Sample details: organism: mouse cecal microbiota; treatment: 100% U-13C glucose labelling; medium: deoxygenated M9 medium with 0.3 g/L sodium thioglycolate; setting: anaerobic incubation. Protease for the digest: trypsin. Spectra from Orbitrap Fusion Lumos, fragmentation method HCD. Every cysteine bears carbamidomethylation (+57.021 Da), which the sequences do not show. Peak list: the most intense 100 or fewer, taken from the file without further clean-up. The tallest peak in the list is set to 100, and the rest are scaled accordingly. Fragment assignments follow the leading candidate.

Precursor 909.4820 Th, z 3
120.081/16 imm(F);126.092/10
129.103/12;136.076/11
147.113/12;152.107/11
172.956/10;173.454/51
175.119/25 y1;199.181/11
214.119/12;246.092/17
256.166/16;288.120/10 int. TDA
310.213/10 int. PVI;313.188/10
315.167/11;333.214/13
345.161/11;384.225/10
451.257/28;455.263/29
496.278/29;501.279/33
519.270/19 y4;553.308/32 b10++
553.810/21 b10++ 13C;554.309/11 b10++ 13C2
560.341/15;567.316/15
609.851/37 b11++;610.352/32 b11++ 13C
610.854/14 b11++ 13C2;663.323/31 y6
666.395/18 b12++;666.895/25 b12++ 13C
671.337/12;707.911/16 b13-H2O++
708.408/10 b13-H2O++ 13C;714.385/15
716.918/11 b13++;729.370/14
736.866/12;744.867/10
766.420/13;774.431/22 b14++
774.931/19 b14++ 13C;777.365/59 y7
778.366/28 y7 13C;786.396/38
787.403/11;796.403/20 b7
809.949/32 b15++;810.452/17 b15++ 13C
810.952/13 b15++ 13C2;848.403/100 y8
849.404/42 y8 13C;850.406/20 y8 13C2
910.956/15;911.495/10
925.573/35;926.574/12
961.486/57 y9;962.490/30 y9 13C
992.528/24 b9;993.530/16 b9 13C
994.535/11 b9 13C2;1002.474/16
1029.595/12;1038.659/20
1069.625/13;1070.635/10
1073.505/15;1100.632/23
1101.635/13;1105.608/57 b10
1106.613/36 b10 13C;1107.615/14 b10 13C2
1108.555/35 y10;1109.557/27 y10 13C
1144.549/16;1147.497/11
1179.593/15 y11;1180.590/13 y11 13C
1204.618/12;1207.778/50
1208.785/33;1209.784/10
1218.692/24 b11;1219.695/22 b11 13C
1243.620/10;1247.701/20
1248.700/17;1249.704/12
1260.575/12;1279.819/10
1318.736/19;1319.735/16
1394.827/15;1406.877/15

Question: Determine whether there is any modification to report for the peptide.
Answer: None to report.

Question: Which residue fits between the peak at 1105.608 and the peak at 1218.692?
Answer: gap=113.084; residue=leucine or isoleucine (L/I); residue mass=113.084

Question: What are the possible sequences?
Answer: IAIEHMTPVILLTDAFIANGSSAWR 99%

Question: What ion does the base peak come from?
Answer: What appears at m/z 848.403 is y8, namely the last 8 residues (ANGSSAWR), charge 1+.